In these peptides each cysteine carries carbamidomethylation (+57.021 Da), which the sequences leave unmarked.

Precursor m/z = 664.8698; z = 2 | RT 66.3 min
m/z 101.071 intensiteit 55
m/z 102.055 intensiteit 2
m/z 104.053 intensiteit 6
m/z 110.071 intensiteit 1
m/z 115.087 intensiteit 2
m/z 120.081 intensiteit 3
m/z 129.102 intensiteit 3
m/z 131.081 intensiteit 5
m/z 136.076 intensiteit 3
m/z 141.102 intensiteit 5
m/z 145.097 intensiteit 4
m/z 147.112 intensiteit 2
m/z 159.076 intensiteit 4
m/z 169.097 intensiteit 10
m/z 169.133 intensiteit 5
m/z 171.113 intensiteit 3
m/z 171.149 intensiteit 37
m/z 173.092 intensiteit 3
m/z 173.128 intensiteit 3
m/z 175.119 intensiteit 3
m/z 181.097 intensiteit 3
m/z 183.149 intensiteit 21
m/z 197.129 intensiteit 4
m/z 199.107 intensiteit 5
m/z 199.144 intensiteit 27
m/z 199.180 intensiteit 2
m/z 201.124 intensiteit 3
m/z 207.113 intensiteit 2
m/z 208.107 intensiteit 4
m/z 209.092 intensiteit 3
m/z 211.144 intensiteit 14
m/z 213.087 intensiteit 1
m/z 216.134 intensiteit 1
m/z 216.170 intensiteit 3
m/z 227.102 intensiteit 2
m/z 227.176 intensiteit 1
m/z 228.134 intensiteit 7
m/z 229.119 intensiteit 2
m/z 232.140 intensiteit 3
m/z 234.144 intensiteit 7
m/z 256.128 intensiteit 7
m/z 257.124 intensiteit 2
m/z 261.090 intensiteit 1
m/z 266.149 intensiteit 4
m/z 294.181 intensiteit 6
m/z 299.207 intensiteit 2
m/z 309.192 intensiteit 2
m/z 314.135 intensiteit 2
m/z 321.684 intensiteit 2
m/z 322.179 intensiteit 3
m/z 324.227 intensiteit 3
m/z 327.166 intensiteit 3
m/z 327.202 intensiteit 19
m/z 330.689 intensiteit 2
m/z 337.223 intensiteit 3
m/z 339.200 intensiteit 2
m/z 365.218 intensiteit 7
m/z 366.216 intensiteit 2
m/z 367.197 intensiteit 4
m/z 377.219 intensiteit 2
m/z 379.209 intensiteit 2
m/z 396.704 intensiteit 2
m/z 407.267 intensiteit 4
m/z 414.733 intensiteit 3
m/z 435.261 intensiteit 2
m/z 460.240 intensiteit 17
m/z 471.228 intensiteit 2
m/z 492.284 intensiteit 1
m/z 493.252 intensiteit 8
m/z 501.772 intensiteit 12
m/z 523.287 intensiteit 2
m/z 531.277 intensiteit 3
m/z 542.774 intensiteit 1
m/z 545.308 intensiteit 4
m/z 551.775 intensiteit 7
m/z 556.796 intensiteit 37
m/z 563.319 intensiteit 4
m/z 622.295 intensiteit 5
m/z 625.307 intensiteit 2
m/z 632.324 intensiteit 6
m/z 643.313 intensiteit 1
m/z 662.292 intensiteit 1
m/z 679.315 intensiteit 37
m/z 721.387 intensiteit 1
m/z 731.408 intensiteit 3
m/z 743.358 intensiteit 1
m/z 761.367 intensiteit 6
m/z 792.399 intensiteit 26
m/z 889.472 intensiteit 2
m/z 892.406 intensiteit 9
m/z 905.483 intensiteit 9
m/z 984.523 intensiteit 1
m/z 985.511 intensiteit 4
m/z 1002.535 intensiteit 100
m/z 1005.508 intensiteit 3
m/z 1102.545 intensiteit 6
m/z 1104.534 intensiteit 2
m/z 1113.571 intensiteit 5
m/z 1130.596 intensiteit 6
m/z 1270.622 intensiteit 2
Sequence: VVQPILGENFGR
Est. probability: 0.99
PTMs: none
Chemical formula: C60H97N17O17
Explained intensity: 65%
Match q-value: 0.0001
Protein match: Bip (GL50803_0017121, A0A644F4P9)
Neutral mass: 1327.725 Da
Residues the ladder does not order: none
Explained peaks: 101.071 -> immonium Q, 102.055 -> immonium E, 120.081 -> immonium F, 171.113 -> int LG, 171.149 -> a2, 175.119 -> y1, 183.149 -> int PI-CO, 199.144 -> b2, 199.180 -> int IL-CO, 211.144 -> int PI, 227.176 -> int IL, 228.134 -> int VQ, 232.140 -> y2, 299.207 -> a3, 309.192 -> b3-H2O, 324.227 -> int PIL, 327.202 -> b3, 339.200 -> int QPI, 379.209 -> y3, 396.704 -> y7²⁺, 493.252 -> y4, 501.772 -> y9²⁺, 556.796 -> y10-H2O²⁺, 622.295 -> y5, 662.292 -> y6-NH3, 679.315 -> y6, 792.399 -> y7, 905.483 -> y8, 984.523 -> y9-H2O, 985.511 -> y9-NH3, 1002.535 -> y9, 1113.571 -> y10-NH3, 1130.596 -> y10

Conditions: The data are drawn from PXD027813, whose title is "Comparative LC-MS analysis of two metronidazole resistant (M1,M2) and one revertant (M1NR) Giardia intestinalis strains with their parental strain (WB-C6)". The sample was taken from Giardia lamblia ATCC 50803. The sample: material: trophozoite cells; medium: TYI-S-33; strain: WB-C6; genotype: parental, metronidazole sensitive. Digestion: trypsin. The peptide ions were fragmented by HCD; the mass spectrometer was Q Exactive Plus.